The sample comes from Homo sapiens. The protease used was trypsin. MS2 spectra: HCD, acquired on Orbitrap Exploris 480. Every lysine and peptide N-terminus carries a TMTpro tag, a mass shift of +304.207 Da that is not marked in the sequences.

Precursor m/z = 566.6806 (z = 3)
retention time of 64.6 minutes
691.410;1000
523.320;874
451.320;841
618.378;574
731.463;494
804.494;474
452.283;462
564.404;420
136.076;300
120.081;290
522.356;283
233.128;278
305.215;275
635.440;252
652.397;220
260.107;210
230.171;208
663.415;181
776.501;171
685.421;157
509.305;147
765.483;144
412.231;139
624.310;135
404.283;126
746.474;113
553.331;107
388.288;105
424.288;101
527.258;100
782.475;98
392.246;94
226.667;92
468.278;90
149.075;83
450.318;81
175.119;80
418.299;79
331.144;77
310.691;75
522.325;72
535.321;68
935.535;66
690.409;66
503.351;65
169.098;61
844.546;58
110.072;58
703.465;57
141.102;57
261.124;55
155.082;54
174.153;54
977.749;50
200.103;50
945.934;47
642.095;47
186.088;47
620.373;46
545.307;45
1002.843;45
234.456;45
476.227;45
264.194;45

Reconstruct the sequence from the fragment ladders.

The neutral mass of the precursor (m/z 566.6806, 3+) is 1697.020 Da.

y ladder (C-terminus first), start = water + proton (19.018):
y1 451.320: +432.302 = K(+304.21)
y2 564.404: +113.084 = L/I
y3 635.440: +71.036 = A
Whole peptide (MH+) minus the last y ion: 1062.59 = an open gap

b series, reading in from the N-terminus, initial value a proton (1.007):
b1 452.283: +451.276 = F with the terminal +304.21
b2 523.320: +71.037 = A
b3 620.373: +97.053 = P
b4 691.410: +71.037 = A
b5 804.494: +113.084 = L/I
b6 935.535: +131.041 = M

Between the cleavages of b 935.535 and y 635.440, by the precursor mass: 128.06 = Q

Calculated mass 1697.020 Da; matched peptide FAPAIMQALK. The ladders do not distinguish L from I.

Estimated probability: 0.99
Matched peaks: [(451.32, "y1+"), (564.40, "y2+"), (635.44, "y3+"), (452.28, "b1+"), (523.32, "b2+"), (620.37, "b3+"), (691.41, "b4+"), (804.49, "b5+"), (935.54, "b6+"), (746.47, "y4-NH3+"), (424.29, "a1+"), (663.42, "a4+"), (776.50, "a5+"), (141.10, "internal AP-CO"), (169.10, "internal AP"), (200.10, "internal QA"), (260.11, "internal MQ"), (331.14, "internal MQA"), (120.08, "immonium F"), (305.22, "whole tag")]